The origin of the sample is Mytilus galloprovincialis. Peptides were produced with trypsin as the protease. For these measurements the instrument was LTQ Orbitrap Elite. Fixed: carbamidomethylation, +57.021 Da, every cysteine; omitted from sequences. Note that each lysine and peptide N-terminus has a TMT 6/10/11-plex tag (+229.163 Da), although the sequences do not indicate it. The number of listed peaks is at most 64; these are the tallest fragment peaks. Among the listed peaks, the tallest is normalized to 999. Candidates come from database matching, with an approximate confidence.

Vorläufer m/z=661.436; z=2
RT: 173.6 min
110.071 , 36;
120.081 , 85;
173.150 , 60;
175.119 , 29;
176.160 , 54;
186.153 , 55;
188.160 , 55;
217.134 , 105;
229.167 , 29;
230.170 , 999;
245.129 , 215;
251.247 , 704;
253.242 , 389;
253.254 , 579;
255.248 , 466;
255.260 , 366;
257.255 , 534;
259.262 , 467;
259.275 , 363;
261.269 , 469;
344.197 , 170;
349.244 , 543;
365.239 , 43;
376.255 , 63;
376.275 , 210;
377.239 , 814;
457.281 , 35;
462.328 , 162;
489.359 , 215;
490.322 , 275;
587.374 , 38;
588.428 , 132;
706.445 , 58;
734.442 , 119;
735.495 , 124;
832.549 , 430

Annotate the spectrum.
{"376.28": "y1 +K", "489.36": "y2 +L", "588.43": "y3 +V", "735.50": "y4 +F", "832.55": "y5 +P", "377.24": "b1 +F", "490.32": "b2 +L", "587.37": "b3 +P", "734.44": "b4 +F", "349.24": "a1", "462.33": "a2", "706.45": "a4", "344.20": "int(PFV)", "457.28": "int(LPFV)", "120.08": "immonium F", "230.17": "intact tag"}

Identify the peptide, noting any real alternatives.
  FLPFVLK (confidence 99%)

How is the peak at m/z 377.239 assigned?
The ion at m/z 377.239 is b1, corresponding to the first residue (F), charge 1+.

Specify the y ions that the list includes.
y1, y2, y3, y4 and y5.

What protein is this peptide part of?
Cullin-associated NEDD8-dissociated protein 1 (MGAL_10B048999, A0A8B6GZC3), residues 857 to 863 (not unique: other genes encoding it, 1).

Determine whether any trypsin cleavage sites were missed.
No, none.